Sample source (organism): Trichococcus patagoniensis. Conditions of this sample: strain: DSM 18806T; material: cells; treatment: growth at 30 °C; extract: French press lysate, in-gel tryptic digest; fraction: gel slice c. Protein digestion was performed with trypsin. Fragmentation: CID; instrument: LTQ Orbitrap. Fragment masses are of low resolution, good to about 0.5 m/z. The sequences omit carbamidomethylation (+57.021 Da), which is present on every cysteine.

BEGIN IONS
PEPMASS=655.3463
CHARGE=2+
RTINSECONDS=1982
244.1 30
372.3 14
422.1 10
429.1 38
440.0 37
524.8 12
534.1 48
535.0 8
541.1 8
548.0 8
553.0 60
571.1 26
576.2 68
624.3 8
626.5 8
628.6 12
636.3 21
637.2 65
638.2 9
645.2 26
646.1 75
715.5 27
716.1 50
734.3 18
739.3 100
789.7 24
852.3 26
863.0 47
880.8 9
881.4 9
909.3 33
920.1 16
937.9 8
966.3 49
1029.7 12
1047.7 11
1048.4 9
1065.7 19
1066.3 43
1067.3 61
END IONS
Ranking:
  ELTGGLYFGQPK, probability 99%
Mods: none
Precursor mass error: +5.1 ppm
Explained intensity: 58%
Bond coverage: 9 of 11
Protein match: 3-isopropylmalate dehydrogenase (leuB, A0A2T5IAW4)
Observed mass: 1308.678 Da
Order not fixed by the main ion series: E1-L2, P11-K12
Peaks accounted for:
* 244.1 = y2
* 372.3 = y3
* 429.1 = y4
* 440.0 = b5-H2O
* 534.1 = y10++
* 571.1 = b6
* 576.2 = y5
* 646.1 = p-H2O++
* 734.3 = b7
* 739.3 = y6
* 852.3 = y7
* 881.4 = b8
* 909.3 = y8
* 966.3 = y9
* 1066.3 = b10
* 1067.3 = y10